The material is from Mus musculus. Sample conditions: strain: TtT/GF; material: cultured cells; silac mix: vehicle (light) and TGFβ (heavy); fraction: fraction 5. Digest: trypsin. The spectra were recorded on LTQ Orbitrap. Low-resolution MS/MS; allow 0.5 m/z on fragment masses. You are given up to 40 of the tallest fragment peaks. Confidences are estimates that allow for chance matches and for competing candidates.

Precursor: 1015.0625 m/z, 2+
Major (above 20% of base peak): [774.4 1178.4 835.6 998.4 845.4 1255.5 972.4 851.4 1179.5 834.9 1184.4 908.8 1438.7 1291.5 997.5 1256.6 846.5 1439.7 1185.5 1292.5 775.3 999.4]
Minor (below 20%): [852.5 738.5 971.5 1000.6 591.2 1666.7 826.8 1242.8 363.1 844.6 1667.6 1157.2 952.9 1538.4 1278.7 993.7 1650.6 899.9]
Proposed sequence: K(+6)EDLVFIFWAPENAPLK(+6) (99%)
Error: -0.9 ppm | Explained intensity: 70% | Bond coverage: 8 of 16 | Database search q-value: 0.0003 | Protein: Cofilin-1 (Cfl1, P18760) | Position in protein: 96-112
Peak assignments: 774.4 is y7, 1178.4 is y10, 998.4 is b8, 845.4 is y8, 1255.5 is b10, 851.4 is b7, 1179.5 is y10 13C, 1184.4 is b9, 1438.7 is y12, 1291.5 is y11, 1256.6 is b10 13C, 846.5 is y8 13C, 1439.7 is y12 13C, 1185.5 is b9 13C, 1292.5 is y11 13C, 775.3 is y7 13C, 999.4 is b8 13C, 852.5 is b7 13C, 738.5 is b6, 591.2 is b5, 1666.7 is b14, 363.1 is y3, 1667.6 is b14 13C, 1650.6 is y14